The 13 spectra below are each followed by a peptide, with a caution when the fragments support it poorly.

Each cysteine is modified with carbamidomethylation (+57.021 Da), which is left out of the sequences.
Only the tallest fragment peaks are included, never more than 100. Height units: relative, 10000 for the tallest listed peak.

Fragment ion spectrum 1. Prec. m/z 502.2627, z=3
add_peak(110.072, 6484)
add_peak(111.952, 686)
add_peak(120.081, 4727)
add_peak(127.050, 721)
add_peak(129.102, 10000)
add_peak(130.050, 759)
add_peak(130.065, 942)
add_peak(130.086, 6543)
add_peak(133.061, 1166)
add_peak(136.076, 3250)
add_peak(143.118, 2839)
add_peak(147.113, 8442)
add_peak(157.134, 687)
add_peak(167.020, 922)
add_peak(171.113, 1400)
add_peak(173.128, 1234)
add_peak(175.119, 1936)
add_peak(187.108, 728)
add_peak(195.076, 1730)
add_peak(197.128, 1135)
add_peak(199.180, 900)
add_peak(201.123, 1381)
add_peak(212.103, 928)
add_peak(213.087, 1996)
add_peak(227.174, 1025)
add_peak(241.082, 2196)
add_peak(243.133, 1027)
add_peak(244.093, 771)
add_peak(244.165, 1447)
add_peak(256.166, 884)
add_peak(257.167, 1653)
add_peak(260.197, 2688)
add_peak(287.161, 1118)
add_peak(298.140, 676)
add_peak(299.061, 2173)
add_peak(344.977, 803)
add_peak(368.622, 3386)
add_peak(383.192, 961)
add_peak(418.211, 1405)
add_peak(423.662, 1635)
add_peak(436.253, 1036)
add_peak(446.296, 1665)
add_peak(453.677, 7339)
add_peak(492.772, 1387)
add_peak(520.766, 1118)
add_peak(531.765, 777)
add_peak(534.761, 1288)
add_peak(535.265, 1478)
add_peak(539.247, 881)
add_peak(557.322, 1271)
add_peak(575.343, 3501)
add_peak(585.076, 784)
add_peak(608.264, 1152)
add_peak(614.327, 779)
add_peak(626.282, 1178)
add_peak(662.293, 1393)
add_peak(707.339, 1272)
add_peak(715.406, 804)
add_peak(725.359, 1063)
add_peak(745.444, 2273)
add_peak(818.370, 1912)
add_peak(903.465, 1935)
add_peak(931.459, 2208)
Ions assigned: [(147.113, "y1"), (436.253, "y4"), (287.161, "y5 2+"), (557.322, "y10 2+"), (244.093, "b2"), (662.293, "b5"), (818.370, "b7"), (931.459, "b8"), (534.761, "b9 2+"), (129.102, "y1-H2O"), (130.086, "y1-NH3"), (903.465, "a8"), (110.072, "imm. H"), (120.081, "imm. F"), (535.265, "b9 2+ 13C")]
Call: DQFRDVGLHAAFK as its M+1 isotope (99%)
Share of listed intensity explained: 41%
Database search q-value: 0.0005

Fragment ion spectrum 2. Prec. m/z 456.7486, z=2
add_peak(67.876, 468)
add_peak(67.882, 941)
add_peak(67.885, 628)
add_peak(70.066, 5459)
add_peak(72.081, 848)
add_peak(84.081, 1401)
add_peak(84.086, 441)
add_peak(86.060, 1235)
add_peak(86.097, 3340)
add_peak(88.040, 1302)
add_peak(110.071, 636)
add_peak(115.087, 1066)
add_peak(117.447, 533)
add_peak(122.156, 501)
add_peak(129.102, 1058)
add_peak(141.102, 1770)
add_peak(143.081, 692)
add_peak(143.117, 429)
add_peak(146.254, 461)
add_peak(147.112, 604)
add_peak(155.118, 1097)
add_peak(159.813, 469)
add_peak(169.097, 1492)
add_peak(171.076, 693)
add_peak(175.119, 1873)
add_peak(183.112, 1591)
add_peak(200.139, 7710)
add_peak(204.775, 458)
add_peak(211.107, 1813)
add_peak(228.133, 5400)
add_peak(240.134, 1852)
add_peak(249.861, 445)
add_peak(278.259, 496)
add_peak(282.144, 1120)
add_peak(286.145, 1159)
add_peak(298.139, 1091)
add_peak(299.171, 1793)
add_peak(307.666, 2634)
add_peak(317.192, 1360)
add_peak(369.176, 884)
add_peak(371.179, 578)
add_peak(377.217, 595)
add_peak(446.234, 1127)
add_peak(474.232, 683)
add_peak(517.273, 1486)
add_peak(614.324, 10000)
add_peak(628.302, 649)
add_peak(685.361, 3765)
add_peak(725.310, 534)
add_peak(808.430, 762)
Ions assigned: -
Call: unassigned

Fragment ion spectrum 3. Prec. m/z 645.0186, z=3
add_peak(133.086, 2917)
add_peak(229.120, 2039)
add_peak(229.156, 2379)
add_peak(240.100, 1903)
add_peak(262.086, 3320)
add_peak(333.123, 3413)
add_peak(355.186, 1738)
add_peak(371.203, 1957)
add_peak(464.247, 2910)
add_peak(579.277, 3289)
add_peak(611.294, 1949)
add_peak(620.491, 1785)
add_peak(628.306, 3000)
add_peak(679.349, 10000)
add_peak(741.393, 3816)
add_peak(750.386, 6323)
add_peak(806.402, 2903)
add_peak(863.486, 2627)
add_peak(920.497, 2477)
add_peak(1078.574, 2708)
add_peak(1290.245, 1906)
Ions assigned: [(679.349, "y6"), (750.386, "y7"), (863.486, "y8"), (920.497, "y9"), (1078.574, "y11"), (262.086, "b2"), (333.123, "b3"), (628.306, "b6"), (741.393, "b7"), (611.294, "b6-NH3")]
Call: M(ox)NAPVVIIGTGLAGYNVAR as its M+1 isotope (99%)
Share of listed intensity explained: 61%
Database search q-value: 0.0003

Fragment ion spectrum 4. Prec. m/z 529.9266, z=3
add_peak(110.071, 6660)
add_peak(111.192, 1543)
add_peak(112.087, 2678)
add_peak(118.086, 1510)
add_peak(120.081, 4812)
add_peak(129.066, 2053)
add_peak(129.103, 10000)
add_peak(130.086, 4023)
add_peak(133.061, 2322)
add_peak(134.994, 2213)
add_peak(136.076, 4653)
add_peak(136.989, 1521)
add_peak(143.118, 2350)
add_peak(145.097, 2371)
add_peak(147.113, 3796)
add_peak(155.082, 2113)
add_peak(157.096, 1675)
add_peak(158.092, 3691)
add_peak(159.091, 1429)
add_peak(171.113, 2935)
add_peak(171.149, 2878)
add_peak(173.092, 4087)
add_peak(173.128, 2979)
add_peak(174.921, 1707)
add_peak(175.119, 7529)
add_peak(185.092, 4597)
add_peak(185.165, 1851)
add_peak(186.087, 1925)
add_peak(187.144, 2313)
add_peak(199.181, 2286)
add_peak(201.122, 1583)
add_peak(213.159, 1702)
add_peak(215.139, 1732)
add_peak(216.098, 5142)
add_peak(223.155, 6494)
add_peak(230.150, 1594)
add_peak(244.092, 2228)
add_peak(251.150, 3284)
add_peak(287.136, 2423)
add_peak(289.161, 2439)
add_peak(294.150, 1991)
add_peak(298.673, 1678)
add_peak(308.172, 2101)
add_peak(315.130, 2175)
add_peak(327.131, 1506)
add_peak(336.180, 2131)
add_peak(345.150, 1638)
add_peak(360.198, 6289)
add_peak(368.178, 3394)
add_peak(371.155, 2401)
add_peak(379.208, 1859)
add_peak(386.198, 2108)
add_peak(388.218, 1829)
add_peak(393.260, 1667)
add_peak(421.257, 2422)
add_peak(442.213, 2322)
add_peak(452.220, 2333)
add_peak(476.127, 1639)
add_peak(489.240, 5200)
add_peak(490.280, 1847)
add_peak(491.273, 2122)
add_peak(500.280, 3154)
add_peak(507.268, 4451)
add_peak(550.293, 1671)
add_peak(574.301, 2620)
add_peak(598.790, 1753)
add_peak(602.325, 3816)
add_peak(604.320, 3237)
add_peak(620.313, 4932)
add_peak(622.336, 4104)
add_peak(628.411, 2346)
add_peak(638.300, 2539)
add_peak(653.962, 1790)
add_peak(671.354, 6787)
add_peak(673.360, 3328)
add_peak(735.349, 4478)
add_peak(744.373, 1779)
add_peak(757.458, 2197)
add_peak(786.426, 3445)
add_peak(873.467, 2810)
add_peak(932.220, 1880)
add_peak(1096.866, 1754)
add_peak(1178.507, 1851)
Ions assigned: [(147.113, "y1"), (294.150, "y2"), (452.220, "y4"), (638.300, "y5"), (735.349, "y6"), (368.178, "y6 2+"), (251.150, "b2"), (308.172, "b3"), (421.257, "b4"), (622.336, "b6"), (129.103, "y1-H2O"), (130.086, "y1-NH3"), (230.150, "y2-CH4SO"), (388.218, "y4-CH4SO"), (574.301, "y5-CH4SO"), (671.354, "y6-CH4SO"), (336.180, "y6-CH4SO 2+"), (490.280, "b5-H2O"), (604.320, "b6-H2O"), (223.155, "a2"), (393.260, "a4"), (442.213, "internal-TPWG"), (110.071, "imm. H"), (159.091, "imm. W")]
Call: HIGLSNETPWGTM(ox)K as its M+1 isotope (99%)
Share of listed intensity explained: 34%
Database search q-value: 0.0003

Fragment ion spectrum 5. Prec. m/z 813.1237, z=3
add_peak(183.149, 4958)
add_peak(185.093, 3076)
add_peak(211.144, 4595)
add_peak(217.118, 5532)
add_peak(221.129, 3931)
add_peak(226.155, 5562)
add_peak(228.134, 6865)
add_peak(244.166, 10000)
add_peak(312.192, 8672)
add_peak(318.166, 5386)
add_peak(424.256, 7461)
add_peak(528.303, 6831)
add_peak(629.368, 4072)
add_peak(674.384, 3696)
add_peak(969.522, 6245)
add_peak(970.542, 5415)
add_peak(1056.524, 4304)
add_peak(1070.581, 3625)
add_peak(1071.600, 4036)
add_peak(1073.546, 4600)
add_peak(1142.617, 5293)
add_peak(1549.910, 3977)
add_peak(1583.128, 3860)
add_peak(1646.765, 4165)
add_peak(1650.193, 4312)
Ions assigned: [(244.166, "y2"), (629.368, "y6"), (969.522, "y9"), (1070.581, "y10"), (228.134, "b3"), (226.155, "y2-H2O"), (424.256, "b5-H2O"), (674.384, "b14-H2O 2+")]
Call: AGVITLKDPTNALATPKDIASNPK as its M+2 isotope (60%); or another sequence or form (40%)

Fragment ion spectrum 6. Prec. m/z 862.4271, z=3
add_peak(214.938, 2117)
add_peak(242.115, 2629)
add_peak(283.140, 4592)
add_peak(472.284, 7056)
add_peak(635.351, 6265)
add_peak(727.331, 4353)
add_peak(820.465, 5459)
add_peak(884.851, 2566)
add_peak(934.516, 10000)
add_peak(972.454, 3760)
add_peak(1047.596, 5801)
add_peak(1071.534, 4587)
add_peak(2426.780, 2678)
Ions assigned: [(472.284, "y4"), (635.351, "y5"), (820.465, "y7"), (934.516, "y8"), (1047.596, "y9")]
Call: KGSTDFIEDTEENALNGKYPLSR as its M+1 isotope (60%); or another sequence or form (40%)

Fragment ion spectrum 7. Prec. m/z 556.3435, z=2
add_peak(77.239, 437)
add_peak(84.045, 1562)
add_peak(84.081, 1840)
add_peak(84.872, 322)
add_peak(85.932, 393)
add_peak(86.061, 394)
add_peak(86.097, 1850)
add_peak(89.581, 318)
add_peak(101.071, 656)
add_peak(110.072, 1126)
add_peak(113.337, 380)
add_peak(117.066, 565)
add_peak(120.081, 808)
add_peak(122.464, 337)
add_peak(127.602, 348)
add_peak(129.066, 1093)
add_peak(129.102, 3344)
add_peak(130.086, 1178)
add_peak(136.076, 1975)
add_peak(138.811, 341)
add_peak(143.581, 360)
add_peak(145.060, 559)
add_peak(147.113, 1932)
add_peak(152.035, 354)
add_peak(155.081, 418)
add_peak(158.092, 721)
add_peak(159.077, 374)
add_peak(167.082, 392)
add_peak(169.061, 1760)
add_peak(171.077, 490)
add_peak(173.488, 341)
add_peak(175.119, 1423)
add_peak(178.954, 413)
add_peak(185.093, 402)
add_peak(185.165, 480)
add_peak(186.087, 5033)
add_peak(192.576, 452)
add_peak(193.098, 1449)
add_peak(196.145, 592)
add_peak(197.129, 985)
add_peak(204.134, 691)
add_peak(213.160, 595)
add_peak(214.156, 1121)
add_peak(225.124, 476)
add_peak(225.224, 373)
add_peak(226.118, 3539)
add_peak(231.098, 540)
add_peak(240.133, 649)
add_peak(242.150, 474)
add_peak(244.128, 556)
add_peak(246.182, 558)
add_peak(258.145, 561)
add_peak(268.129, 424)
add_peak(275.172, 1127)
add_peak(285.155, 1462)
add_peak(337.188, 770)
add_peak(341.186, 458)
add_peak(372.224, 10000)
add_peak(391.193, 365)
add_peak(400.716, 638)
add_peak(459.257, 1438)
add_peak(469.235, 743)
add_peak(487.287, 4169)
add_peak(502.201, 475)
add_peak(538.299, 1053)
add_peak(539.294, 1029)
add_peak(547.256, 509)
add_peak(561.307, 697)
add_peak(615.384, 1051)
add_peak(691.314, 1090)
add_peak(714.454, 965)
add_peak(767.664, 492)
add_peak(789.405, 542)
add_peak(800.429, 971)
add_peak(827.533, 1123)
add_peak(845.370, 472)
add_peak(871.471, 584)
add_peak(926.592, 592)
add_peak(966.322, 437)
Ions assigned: [(147.113, "y1"), (246.182, "y2"), (487.287, "y5"), (615.384, "y6"), (714.454, "y7"), (827.533, "y8"), (926.592, "y9"), (186.087, "b2"), (285.155, "b3"), (129.102, "y1-H2O"), (130.086, "y1-NH3"), (372.224, "y4-H2O"), (169.061, "b2-NH3"), (268.129, "b3-NH3"), (158.092, "a2"), (117.066, "internal-GS-CO"), (145.060, "internal-GS"), (155.081, "internal-PG"), (185.165, "internal-VL-CO"), (213.160, "internal-VL"), (226.118, "internal-GSV-H2O"), (244.128, "internal-GSV"), (84.045, "imm. Q-NH3"), (84.081, "imm. K-NH3"), (86.097, "imm. L/I"), (101.071, "imm. Q")]
Call: GQVLVKPGSVK (99%)
Error: -3.3 ppm
Share of listed intensity explained: 57%
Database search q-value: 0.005

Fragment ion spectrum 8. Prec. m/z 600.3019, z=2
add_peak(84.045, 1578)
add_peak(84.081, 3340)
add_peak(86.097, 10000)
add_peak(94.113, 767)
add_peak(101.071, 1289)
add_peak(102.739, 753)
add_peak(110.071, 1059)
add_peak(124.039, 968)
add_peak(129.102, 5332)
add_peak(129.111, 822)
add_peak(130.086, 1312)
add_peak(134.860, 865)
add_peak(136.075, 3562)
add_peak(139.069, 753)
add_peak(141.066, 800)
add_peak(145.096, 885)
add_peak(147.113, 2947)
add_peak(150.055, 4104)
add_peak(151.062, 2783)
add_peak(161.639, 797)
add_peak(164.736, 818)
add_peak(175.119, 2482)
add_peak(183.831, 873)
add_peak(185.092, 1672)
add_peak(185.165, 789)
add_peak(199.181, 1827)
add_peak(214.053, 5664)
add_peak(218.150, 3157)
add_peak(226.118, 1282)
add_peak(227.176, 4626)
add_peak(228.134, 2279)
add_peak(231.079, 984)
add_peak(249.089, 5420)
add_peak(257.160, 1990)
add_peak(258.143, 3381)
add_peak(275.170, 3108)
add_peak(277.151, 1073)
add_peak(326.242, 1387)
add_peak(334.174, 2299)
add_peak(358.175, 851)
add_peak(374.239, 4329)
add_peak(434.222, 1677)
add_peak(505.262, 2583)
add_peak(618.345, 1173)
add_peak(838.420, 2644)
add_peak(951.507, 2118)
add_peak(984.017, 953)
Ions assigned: [(147.113, "y1"), (218.150, "y2"), (434.222, "y4"), (505.262, "y5"), (618.345, "y6"), (838.420, "y8"), (951.507, "y9"), (249.089, "b2"), (129.102, "y1-H2O"), (130.086, "y1-NH3"), (185.092, "b2-CH4SO"), (231.079, "b2-H2O"), (334.174, "a3"), (84.081, "imm. K-NH3"), (86.097, "imm. L/I"), (136.075, "imm. Y")]
Call: TM(ox)LGYIATDAK (99%)
Error: -0.9 ppm
Share of listed intensity explained: 47%
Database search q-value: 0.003
Termini: one end was not made by the enzyme

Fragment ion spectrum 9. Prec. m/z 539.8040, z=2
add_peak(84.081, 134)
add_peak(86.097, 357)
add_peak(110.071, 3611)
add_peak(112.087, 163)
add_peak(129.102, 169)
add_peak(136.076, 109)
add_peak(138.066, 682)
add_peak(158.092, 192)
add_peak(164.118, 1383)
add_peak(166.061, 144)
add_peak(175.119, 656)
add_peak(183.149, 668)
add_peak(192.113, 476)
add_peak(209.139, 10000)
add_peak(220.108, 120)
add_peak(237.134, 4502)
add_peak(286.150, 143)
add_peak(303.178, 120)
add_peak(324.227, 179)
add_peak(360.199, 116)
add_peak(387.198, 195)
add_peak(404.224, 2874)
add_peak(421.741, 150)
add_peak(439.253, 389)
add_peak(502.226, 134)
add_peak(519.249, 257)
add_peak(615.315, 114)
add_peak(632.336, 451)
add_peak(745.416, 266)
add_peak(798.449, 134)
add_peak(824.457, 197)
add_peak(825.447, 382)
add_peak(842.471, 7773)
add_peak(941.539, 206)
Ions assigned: -
Call: no reliable match

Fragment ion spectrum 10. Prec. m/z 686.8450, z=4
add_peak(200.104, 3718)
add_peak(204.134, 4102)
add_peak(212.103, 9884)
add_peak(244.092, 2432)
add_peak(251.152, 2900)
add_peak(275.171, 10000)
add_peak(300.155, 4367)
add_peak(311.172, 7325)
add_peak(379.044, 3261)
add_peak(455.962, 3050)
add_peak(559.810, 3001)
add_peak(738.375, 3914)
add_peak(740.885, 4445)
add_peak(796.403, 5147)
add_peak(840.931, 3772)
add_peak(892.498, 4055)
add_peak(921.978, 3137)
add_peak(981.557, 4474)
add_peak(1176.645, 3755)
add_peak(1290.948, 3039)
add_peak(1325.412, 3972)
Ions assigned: [(204.134, "y2"), (275.171, "y3"), (981.557, "y10"), (559.810, "y11 2+"), (740.885, "y15 2+"), (921.978, "y18 2+"), (300.155, "b3"), (738.375, "b7"), (796.403, "y16-NH3 2+"), (200.104, "internal-AQ"), (212.103, "internal-PN"), (244.092, "internal-DQ"), (251.152, "internal-HL"), (311.172, "internal-PNV")]
Call: LADQPNVYYAQAYAGHGLNATHLAGK as its M+1 isotope (90%)
Share of listed intensity explained: 73%
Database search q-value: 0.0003

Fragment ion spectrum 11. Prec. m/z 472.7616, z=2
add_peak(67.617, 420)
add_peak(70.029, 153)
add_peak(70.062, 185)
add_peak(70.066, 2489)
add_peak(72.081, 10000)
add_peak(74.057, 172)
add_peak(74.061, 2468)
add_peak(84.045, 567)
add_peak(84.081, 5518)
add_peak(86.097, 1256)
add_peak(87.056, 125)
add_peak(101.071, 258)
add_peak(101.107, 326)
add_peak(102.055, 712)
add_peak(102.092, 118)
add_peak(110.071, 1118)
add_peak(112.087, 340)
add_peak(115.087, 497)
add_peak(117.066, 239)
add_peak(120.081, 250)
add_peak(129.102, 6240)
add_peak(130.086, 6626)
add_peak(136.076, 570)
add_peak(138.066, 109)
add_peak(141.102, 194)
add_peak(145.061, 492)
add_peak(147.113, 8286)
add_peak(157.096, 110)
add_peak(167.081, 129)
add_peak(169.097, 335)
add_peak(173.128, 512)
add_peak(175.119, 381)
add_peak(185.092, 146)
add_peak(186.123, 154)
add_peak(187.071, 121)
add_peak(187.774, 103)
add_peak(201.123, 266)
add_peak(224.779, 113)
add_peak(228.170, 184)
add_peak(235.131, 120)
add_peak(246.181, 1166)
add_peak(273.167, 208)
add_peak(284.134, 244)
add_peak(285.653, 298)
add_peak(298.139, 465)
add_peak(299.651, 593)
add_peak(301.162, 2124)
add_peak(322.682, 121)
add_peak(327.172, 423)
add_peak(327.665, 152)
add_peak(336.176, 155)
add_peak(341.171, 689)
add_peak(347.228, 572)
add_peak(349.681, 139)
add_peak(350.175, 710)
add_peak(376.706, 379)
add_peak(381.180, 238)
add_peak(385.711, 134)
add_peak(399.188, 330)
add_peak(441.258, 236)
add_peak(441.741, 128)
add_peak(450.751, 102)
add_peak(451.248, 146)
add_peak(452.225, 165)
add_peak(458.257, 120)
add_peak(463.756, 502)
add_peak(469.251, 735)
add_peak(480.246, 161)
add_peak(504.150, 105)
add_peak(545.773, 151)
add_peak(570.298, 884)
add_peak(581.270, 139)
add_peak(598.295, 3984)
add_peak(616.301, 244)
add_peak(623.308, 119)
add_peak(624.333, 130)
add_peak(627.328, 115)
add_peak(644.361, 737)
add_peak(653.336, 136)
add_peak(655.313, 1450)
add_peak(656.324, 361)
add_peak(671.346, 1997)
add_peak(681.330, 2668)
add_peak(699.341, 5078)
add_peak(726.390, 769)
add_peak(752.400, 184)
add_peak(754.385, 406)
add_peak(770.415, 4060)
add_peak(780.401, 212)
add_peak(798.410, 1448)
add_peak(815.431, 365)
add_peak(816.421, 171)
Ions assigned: [(147.113, "y1"), (246.181, "y2"), (347.228, "y3"), (644.361, "y6"), (322.682, "y6 2+"), (145.061, "b2"), (301.162, "b3"), (469.251, "b5"), (235.131, "b5 2+"), (598.295, "b6"), (299.651, "b6 2+"), (699.341, "b7"), (350.175, "b7 2+"), (798.410, "b8"), (129.102, "y1-H2O"), (130.086, "y1-NH3"), (228.170, "y2-H2O"), (458.257, "y4-H2O"), (284.134, "b3-NH3"), (452.225, "b5-NH3"), (581.270, "b6-NH3"), (681.330, "b7-H2O"), (341.171, "b7-H2O 2+"), (780.401, "b8-H2O"), (117.066, "a2"), (273.167, "a3"), (441.258, "a5"), (570.298, "a6"), (671.346, "a7"), (770.415, "a8"), (463.756, "p-H2O 2+"), (141.102, "internal-PA-CO"), (169.097, "internal-PA"), (173.128, "internal-TV-CO"), (201.123, "internal-TV"), (298.139, "internal-PAE"), (399.188, "internal-PAET"), (70.066, "imm. P"), (72.081, "imm. V"), (74.061, "imm. T"), (84.045, "imm. E-H2O"), (84.081, "imm. K-NH3"), (101.107, "imm. K"), (102.055, "imm. E"), (112.087, "imm. R-NH3")]
Call: SGRPAETVK (99%)
Error: -0.0 ppm
Share of listed intensity explained: 85%
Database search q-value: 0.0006
Termini: one end was not made by the enzyme

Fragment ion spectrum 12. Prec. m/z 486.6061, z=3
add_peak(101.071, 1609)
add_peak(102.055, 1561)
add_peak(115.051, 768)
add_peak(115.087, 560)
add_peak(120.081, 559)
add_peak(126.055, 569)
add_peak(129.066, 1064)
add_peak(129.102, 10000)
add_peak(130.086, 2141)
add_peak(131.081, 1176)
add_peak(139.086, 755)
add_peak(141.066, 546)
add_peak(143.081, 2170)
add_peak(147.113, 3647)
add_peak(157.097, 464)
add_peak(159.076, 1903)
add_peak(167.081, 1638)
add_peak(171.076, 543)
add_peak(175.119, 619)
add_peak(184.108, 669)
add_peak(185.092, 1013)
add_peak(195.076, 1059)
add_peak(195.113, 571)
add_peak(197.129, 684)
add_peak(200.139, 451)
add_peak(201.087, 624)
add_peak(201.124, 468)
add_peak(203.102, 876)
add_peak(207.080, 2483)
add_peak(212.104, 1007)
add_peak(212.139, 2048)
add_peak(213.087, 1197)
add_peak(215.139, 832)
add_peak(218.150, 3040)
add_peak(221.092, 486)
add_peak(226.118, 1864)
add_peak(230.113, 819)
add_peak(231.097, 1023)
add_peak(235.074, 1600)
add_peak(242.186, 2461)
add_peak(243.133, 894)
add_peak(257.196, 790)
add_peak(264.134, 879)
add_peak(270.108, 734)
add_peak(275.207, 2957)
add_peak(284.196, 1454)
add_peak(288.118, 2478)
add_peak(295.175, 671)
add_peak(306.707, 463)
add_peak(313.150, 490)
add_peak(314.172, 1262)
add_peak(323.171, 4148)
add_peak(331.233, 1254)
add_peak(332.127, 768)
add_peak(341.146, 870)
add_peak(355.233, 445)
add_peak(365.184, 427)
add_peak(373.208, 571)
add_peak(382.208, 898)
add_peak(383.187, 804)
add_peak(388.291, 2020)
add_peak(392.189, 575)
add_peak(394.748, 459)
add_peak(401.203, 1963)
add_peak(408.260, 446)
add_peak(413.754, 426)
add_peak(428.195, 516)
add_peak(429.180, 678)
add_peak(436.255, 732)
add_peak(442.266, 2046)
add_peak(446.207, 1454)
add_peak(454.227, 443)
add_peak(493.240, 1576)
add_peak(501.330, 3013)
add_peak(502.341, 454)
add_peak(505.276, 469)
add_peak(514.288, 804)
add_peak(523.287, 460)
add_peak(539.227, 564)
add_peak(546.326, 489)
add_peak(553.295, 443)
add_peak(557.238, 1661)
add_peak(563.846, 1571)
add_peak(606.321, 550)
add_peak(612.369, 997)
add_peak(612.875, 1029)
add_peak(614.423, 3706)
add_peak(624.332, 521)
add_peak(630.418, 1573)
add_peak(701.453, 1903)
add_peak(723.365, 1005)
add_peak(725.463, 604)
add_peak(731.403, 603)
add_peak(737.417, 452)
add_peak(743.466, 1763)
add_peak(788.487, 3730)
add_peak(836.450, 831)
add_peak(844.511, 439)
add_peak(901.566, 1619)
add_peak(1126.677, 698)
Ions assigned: [(147.113, "y1"), (275.207, "y2"), (388.291, "y3"), (630.418, "y5"), (701.453, "y6"), (788.487, "y7"), (394.748, "y7 2+"), (901.566, "y8"), (1126.677, "y10"), (563.846, "y10 2+"), (612.369, "y11 2+"), (235.074, "b2"), (332.127, "b3"), (429.180, "b4"), (557.238, "b5"), (129.102, "y1-H2O"), (130.086, "y1-NH3"), (257.196, "y2-H2O"), (306.707, "y5-H2O 2+"), (539.227, "b5-H2O"), (207.080, "a2"), (270.108, "internal-SAE-H2O"), (288.118, "internal-SAE"), (314.172, "internal-AEI"), (323.171, "internal-PPQ"), (401.203, "internal-ISAE"), (436.255, "internal-PPQI"), (523.287, "internal-PPQIS"), (101.071, "imm. Q"), (102.055, "imm. E"), (612.875, "y11 2+ 13C")]
Call: M(diox)APPQISAEILKK (90%)
Error: +0.4 ppm
Share of listed intensity explained: 46%
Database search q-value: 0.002

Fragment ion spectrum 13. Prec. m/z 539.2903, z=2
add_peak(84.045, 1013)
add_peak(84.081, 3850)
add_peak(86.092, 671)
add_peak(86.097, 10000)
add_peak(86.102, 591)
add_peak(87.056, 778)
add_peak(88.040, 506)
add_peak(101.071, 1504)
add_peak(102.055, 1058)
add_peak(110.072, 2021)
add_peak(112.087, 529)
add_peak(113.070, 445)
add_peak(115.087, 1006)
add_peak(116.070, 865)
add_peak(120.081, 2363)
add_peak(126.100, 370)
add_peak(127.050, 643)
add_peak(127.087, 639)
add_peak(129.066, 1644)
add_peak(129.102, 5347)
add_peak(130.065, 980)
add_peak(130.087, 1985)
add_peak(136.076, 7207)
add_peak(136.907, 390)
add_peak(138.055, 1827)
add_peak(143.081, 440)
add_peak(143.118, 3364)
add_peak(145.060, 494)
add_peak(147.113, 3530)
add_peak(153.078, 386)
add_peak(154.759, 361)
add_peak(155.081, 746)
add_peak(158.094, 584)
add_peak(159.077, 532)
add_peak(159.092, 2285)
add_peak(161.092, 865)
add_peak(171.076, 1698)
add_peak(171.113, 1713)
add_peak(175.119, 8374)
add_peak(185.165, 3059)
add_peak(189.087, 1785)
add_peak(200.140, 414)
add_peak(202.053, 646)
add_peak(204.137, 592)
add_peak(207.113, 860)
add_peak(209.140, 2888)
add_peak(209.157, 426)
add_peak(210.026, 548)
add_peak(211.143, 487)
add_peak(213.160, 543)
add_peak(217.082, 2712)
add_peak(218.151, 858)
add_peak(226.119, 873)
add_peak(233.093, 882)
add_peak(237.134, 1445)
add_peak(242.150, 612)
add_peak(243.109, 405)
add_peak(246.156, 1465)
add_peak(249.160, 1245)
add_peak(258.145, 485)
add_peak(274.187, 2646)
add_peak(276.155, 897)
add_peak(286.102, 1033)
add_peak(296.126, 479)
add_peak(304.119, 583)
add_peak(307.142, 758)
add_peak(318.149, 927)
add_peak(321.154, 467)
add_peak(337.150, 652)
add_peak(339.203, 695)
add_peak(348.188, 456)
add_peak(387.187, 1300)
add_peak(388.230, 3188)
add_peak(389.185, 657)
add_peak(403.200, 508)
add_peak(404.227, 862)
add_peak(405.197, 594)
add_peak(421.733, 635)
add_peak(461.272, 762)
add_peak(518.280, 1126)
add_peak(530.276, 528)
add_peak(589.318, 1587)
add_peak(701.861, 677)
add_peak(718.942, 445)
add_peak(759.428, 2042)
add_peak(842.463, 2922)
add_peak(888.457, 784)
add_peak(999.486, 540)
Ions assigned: [(147.113, "y1"), (276.155, "y2"), (405.197, "y3"), (518.280, "y4"), (589.318, "y5"), (759.428, "y7"), (171.113, "b2"), (318.149, "b3"), (129.102, "y1-H2O"), (130.087, "y1-NH3"), (258.145, "y2-H2O"), (387.187, "y3-H2O"), (842.463, "y8-CH4SO"), (888.457, "y8-H2O"), (143.118, "a2"), (530.276, "p-NH3 2+"), (242.150, "internal-GLA"), (389.185, "internal-AM(ox)GL"), (84.045, "imm. E-H2O"), (84.081, "imm. K-NH3"), (86.097, "imm. L/I"), (102.055, "imm. E")]
Call: VAM(ox)GLAIEEK as its M+1 isotope (99%)
Share of listed intensity explained: 37%
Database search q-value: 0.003

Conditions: Protease: trypsin. Fragmentation by HCD; spectra measured on Q Exactive.